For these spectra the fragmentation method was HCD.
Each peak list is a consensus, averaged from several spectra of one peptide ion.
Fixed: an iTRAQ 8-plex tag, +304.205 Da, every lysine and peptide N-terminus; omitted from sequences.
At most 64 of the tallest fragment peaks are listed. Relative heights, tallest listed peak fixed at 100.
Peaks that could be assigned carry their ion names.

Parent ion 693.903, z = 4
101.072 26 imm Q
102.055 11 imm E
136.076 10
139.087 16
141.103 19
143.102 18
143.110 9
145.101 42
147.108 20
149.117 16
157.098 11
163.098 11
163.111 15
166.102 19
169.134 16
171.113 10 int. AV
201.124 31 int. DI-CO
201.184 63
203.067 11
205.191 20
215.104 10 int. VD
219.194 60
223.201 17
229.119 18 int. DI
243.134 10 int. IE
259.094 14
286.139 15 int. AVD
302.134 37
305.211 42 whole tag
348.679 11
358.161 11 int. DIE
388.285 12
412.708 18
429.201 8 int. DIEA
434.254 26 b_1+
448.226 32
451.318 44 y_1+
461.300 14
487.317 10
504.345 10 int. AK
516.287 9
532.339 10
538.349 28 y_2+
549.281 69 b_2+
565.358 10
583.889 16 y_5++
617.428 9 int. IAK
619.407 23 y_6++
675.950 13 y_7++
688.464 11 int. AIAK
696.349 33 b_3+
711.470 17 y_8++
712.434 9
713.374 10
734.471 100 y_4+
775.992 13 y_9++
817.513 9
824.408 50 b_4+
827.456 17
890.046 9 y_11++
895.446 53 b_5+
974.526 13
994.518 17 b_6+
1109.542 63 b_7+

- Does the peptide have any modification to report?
  The answer is no.

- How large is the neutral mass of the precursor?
  Neutral mass: 2771.583 Da; formula: (m/z − 1.00728) × 4.

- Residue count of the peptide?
  The peptide has 17 residues.

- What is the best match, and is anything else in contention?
  EDFQAVDIEAIAKPVSK - almost certain

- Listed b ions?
  b1, b2, b3, b4, b5, b6 and b7.

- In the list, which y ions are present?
  y1, y2, y4, y5, y6, y7, y8, y9 and y11.

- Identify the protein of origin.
  Glyoxylate carboligase (gcl, P0AEP7), residues 112 to 128.